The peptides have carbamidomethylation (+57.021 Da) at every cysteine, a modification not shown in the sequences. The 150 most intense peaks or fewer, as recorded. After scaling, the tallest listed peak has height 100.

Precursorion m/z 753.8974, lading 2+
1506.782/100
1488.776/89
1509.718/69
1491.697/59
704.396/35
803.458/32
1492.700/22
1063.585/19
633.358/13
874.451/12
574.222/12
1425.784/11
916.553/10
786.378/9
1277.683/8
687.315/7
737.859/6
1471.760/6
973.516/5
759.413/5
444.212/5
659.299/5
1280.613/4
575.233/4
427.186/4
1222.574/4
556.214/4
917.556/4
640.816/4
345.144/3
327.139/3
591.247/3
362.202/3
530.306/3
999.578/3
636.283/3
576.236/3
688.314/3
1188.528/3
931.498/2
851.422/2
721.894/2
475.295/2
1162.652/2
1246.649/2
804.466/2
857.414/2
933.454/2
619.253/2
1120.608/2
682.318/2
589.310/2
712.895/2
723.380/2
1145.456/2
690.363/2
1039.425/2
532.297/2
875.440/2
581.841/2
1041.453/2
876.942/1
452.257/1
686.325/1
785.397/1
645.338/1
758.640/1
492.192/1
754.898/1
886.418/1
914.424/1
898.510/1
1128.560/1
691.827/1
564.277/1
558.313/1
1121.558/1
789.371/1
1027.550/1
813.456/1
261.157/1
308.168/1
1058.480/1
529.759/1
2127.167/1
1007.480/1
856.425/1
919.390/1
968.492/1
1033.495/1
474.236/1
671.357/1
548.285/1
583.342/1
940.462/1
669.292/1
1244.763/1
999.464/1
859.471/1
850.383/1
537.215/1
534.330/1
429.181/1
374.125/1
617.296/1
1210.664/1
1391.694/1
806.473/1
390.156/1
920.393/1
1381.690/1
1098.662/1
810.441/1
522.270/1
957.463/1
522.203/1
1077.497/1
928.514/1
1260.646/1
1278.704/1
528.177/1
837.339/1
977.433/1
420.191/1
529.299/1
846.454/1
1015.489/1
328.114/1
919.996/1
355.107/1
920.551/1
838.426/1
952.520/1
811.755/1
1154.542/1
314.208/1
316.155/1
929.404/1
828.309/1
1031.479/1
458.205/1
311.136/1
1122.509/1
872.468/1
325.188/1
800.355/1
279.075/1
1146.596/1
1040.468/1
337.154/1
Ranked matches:
1. QTDVM(+15.99)IVAGTLTNK, probability 0.99
Molecular formula: C63H111N17O23S
Mass error: +2.9 ppm
Bond coverage: 10 of 13
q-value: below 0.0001
Observed mass: 1505.780 Da
Labelled peaks: 261.16 = y2; 328.11 = b3-NH3; 345.14 = b3; 362.20 = y3; 427.19 = b4-NH3; 444.21 = b4; 475.30 = y4; 532.30 = y10++; 574.22 = b5-NH3; 581.84 = y11++; 591.25 = b5; 633.36 = y6; 686.33 = b6-H2O; 687.32 = b6-NH3; 688.31 = b6-NH3 isotope; 704.40 = y7; 785.40 = b7-H2O; 786.38 = b7-NH3; 803.46 = y8; 804.47 = y8 isotope; 810.44 = b8-CH4SO; 856.43 = b8-H2O; 857.41 = b8-NH3; 874.45 = b8; 914.42 = b9-NH3; 916.55 = y9; 917.56 = y9 isotope; 1015.49 = b10-NH3; 1063.59 = y10; 1098.66 = y11-CH4SO; 1128.56 = b11-NH3; 1162.65 = y11; 1246.65 = b12; 1260.65 = y12-NH3; 1277.68 = y12; 1506.78 = precursor

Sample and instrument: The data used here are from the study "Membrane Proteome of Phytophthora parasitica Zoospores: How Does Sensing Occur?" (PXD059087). The biological source of the sample is Phytophthora nicotianae. Enzyme used for proteolysis: trypsin. Instrument for these spectra: timsTOF Pro.